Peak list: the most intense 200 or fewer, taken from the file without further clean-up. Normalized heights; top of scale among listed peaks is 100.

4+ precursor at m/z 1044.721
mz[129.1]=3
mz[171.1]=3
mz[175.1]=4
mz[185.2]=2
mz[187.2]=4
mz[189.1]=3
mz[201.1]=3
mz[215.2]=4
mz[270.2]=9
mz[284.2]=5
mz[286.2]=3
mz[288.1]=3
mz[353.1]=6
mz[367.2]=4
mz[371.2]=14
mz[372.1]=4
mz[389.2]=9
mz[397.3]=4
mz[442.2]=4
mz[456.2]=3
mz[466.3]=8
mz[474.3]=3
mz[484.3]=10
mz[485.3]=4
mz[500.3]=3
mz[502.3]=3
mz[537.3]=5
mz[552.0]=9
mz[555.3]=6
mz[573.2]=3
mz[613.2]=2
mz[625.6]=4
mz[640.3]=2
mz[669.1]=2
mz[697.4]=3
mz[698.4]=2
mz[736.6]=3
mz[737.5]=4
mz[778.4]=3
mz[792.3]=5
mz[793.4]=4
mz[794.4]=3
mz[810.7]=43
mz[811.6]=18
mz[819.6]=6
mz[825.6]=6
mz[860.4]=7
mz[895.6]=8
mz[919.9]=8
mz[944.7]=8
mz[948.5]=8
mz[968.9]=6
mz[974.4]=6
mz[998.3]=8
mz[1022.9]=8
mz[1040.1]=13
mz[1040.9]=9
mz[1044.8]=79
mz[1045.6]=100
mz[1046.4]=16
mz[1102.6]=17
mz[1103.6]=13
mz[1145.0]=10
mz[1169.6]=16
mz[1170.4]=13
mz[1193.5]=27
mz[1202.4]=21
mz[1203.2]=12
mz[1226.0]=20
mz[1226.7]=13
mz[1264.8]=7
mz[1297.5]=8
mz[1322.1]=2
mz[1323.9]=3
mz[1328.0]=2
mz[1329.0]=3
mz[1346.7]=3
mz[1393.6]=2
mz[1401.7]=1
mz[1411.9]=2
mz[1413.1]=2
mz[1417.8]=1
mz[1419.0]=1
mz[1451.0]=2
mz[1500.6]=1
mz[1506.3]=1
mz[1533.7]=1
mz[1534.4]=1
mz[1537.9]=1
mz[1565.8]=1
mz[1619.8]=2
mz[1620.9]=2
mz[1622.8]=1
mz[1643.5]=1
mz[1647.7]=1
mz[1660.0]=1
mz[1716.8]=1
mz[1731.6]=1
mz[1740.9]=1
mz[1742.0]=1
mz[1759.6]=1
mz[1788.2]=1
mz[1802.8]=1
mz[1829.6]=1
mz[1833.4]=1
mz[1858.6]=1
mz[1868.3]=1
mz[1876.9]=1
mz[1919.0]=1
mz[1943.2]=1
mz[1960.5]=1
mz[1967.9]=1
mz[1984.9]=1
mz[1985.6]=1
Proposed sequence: STVTLAGDS[+79.9663]EAEDCAGDWRADVGAVPEGSFPSTYKEHLK
Match confidence: likely
Neutral mass: 4174.855 Da
Fragment ions: [(397.3, "y(3)"), (1102.6, "y(9)"), (552.0, "y(9)++"), (625.6, "y(10)++"), (669.1, "y(11)++"), (1393.6, "y(12)"), (697.4, "y(12)++"), (1619.8, "y(14)"), (810.7, "y(14)++"), (860.4, "y(15)++"), (895.6, "y(16)++"), (825.6, "y(22)+++"), (1323.9, "y(24)++"), (1226.0, "y(34)+++"), (189.1, "b(2)"), (288.1, "b(3)"), (389.2, "b(4)"), (502.3, "b(5)"), (573.2, "b(6)"), (1022.9, "b(19)++"), (1328.0, "b(26)++"), (129.1, "y(1)-H2O"), (819.6, "y(22)-H2O+++"), (1401.7, "y(26)-H2O++"), (171.1, "b(2)-H2O"), (270.2, "b(3)-H2O"), (371.2, "b(4)-H2O"), (484.3, "b(5)-H2O"), (555.3, "b(6)-H2O"), (474.3, "a(5)"), (1145.0, "b(23)-H3PO4++ or y(21)++"), (372.1, "b(4)-H2O iso1"), (485.3, "b(5)-H2O iso1"), (1103.6, "y(9) iso1"), (1620.9, "y(14) iso1")]

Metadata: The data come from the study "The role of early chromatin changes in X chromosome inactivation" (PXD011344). The biological source of the sample is Mus musculus. Proteolysis: trypsin. Which instrument and fragmentation? Orbitrap Fusion and HCD. Expect fragment mass errors of up to 0.5 m/z.